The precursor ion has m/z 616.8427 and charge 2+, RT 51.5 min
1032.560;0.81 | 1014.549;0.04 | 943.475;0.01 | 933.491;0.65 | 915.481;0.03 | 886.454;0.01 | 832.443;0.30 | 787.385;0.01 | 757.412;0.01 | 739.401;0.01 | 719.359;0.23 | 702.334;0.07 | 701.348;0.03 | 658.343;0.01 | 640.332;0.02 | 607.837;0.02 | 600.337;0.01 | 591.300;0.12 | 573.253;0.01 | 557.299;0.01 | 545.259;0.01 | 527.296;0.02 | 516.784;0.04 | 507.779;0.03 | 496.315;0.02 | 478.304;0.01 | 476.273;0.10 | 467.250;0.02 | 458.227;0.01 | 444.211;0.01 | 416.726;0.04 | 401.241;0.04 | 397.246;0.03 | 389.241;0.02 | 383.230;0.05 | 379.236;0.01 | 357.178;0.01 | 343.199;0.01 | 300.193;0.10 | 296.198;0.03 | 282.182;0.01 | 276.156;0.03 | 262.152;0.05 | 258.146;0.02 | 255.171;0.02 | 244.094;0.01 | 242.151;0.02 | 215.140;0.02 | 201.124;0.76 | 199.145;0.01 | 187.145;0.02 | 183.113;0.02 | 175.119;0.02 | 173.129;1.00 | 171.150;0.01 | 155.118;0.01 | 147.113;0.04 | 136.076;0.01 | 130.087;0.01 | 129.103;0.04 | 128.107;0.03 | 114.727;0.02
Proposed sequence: TVVTLQDSLEK (prob. 99%)
Mass error: +3.9 ppm
Share of listed intensity explained: 93%
Bond coverage: 9 of 10
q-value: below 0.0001
Annotated peaks: y1 at 147.113; y2 at 276.156; y3 at 389.241; y4 at 476.273; y5 at 591.300; y6 at 719.359; y7 at 832.443; y7 2+ at 416.726; y8 at 933.491; y8 2+ at 467.250; y9 at 1032.560; y9 2+ at 516.784; b2 at 201.124; b3 at 300.193; b4 at 401.241; b7 at 757.412; y1-H2O at 129.103; y1-NH3 at 130.087; y2-H2O at 258.146; y6-H2O at 701.348; y6-NH3 at 702.334; y8-H2O at 915.481; y9-H2O at 1014.549; y9-H2O 2+ at 507.779; b2-H2O at 183.113; b3-H2O at 282.182; b4-H2O at 383.230; b5-H2O at 496.315; b7-H2O at 739.401; a2 at 173.129; precursor-H2O 2+ at 607.837; int VV-CO at 171.150; int TL-CO at 187.145; int VV at 199.145; int TL at 215.140; int LQ at 242.151; int QD at 244.094; int TLQ at 343.199; int LQD at 357.178; int LQDS at 444.211; int TLQD at 458.227

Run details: The sample was prepared from Cricetulus griseus. Sample conditions: strain: CHO-K1GS (non-antibody producing); material: cell pellet; medium: CD FortiCHO with 4 mM L-glutamine; treatment: cycloheximide before harvest; dose: 100 µg/ml for 5 min; time: 96 h (exponential phase). Proteins were cut into peptides with trypsin. The spectra come from Orbitrap Eclipse, and fragmentation was by HCD.